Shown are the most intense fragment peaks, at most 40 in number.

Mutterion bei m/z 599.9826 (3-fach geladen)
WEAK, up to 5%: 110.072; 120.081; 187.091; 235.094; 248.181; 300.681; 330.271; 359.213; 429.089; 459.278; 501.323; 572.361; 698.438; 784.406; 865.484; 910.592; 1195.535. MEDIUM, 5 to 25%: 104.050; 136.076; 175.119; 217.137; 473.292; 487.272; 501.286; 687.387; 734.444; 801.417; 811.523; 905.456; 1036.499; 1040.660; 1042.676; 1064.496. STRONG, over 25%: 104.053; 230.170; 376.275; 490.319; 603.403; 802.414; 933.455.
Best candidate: [+229.1629]-EQLSDMMMINK[+229.1629]
Chance of being right: 0.99
Lower-ranked matches: none found
Monoisotopic mass: 1796.9240 Da
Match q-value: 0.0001
Species: Rattus norvegicus
Order not fixed by the main ion series: L3-S4
Annotation: b5 (802.414), y2 (490.319), immonium M (104.053), b6 (933.455), y3 (603.403), cleaved tag (230.170), y1 (376.275), b7 (1064.496), b2 (487.272), y4 (734.444), a6 (905.456), y2-NH3 (473.292), a7 (1036.499), b4 (687.387), y5 (865.484), b1 (359.213), b5-H2O (784.406), b8 (1195.535), a3 (572.361), a2 (459.278)

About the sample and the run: Sampled organism(s): Rattus norvegicus. Sample details: strain: INS-1E; material: cell lysate; medium: Krebs-Ringer bicarbonate HEPES buffer; multiplexed conditions: high glucose 16.7 mM and low glucose 2.5 mM at 5, 30 and 60 min. The peptides result from digestion with trypsin. The instrument was LTQ Orbitrap Elite.